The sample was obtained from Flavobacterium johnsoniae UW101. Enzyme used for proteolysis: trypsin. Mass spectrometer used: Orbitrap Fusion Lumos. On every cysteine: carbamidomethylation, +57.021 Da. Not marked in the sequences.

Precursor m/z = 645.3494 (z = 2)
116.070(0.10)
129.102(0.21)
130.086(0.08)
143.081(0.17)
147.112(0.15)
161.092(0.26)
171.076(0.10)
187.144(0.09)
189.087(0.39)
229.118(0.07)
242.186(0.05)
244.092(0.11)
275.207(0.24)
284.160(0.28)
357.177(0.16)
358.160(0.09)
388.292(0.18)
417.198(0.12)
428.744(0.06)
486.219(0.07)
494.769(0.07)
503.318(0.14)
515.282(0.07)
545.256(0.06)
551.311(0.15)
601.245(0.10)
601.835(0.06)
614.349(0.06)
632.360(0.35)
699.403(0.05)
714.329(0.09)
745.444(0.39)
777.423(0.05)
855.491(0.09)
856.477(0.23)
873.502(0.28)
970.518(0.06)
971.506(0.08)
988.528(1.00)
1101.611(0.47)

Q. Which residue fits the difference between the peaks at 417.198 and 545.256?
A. The separation is 128.058, consistent with glutamine (Q) at residue mass 128.059.

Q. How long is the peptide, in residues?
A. Residues: 11.

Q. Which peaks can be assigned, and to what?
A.
147.112  y1 +K
275.207  y2 +K
388.292  y3 +I
503.318  y4 +D
632.360  y5 +E
745.444  y6 +I
873.502  y7 +Q
988.528  y8 +D
494.769  y8++
1101.611  y9 +L
551.311  y9++
601.835  y10++ +T
189.087  b2 +ST
417.198  b4 +LD
545.256  b5 +Q
129.102  y1-H2O
130.086  y1-NH3
614.349  y5-H2O
855.491  y7-H2O
856.477  y7-NH3
428.744  y7-NH3++
970.518  y8-H2O
971.506  y8-NH3
171.076  b2-H2O
284.160  b3-H2O
161.092  a2
229.118  internal LD
242.186  internal IK
244.092  internal DQ
357.177  internal LDQ
358.160  internal IED
486.219  internal DQIE

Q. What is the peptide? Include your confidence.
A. STLDQIEDIKK
Chance of being right: 0.99